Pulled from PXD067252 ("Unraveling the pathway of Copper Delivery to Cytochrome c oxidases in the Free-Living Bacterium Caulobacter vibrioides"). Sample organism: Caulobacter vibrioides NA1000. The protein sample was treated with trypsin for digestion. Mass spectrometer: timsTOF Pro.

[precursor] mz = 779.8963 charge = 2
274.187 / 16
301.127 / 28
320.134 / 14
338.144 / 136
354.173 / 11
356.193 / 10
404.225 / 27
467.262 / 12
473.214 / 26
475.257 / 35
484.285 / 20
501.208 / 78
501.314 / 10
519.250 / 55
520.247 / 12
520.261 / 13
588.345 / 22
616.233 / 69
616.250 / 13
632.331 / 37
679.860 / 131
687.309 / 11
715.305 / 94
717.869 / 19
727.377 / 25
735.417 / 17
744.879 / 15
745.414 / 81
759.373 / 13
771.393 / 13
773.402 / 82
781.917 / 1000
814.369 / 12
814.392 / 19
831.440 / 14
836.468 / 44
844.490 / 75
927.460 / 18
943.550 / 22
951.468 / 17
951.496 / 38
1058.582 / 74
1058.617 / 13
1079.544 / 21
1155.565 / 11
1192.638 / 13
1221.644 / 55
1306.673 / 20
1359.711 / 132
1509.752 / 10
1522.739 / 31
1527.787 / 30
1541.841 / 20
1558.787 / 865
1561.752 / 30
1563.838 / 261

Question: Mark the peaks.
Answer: 404.23 is y4; 519.25 is y5; 632.33 is y6; 745.41 is y7; 844.49 is y8; 943.55 is y9; 1058.58 is y10; 1221.64 is y11; 679.86 is y12^2; 338.14 is b3; 501.21 is b4; 616.23 is b5; 715.31 is b6; 814.37 is b7; 927.46 is b8; 1155.57 is b10; 320.13 is b3-H2O; 473.21 is a4; 687.31 is a6; 1558.79 is precursor

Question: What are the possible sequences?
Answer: {"AEHYDVVLIDTAGR": 0.99}

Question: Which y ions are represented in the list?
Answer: y4, y5, y6, y7, y8, y9, y10, y11 and y12.